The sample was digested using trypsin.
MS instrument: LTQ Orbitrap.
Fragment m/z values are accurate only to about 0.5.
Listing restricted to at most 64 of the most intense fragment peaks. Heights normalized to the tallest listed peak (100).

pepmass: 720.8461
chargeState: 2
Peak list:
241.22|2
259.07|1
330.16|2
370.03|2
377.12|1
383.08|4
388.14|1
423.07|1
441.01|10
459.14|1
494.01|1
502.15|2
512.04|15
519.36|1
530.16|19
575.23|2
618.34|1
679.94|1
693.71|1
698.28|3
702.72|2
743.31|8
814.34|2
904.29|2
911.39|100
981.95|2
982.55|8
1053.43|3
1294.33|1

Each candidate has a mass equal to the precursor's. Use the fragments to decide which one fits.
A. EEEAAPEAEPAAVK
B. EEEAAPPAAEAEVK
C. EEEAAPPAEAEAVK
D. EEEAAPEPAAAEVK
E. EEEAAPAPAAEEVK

Selected: E, EEEAAPAPAAEEVK. The counts of b and y ions that match are 9 for A, 10 for B, 9 for C, 9 for D and 12 for E.

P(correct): 0.99
Marked peaks: 259.07 b_2 | 370.03 b_3-H2O | 441.01 b_4-H2O | 459.14 b_4 | 512.04 b_5-H2O | 530.16 b_5 | 575.23 y_5 | 698.28 b_7 | 743.31 y_7 | 911.39 y_9 | 982.55 y_10 | 1053.43 y_11